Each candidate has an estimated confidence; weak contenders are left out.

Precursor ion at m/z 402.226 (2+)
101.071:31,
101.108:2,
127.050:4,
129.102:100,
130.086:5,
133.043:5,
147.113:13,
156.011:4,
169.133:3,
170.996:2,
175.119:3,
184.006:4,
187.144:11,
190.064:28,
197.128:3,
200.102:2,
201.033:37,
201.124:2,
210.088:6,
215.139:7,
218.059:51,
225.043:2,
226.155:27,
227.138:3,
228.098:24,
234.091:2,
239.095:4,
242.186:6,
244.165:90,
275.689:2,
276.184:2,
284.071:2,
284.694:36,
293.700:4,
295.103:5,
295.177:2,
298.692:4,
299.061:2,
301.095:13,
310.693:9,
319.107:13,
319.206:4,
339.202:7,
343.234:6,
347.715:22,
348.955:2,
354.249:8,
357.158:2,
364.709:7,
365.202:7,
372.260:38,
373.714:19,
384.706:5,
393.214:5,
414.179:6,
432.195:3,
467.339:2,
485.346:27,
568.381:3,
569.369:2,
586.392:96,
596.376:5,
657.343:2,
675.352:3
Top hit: GC[Carbamidomethyl]TIKPK
Confidence: confident
Could also be: -
PTMs: carbamidomethylation on C2 | Chemical formula: C34H62N10O10S | Theoretical neutral mass: 802.4371 Da | Explained intensity: 75% | Bond coverage: 6 of 6 | Protein: Ribulose bisphosphate carboxylase large chain (rbcL, P06292) | Position in protein: 171-177 | Neutral mass: 802.437 Da | Peptide ends: one end was not made by the enzyme
Interpreted peaks:
imm K 101.108
y1-H2O 129.102
y1-NH3 130.086
imm C(cam) 133.043
y1 147.113
TI-CO internal 187.144
a2 190.064
TI-H2O internal 197.128
TI internal 215.139
b2 218.059
y2-H2O 226.155
y2-NH3 227.138
IK internal 242.186
y2 244.165
y5-H2O^2 284.694
y5^2 293.700
b3-H2O 301.095
b3 319.107
TIK internal 343.234
y3-H2O 354.249
y6-H2O^2 364.709
y6-NH3^2 365.202
y3 372.260
y6^2 373.714
b4-H2O 414.179
b4 432.195
y4 485.346
y5-H2O 568.381
y5-NH3 569.369
y5 586.392
b6 657.343

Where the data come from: Material from Marchantia polymorpha was analysed. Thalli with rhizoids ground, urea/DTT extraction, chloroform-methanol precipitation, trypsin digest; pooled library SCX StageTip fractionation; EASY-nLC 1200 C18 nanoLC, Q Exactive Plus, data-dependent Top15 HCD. Conditions of this sample: run type: fraction series; material: thallus with rhizoids; pooled conditions: Tak-1, Tak-2, Mpfer-1, Mpmri-1; extract: strong cation exchange fractionation; fraction: SCX fraction 7. The peptides come from proteins digested with trypsin. The instrument was Q Exactive Plus, and the fragmentation method was HCD.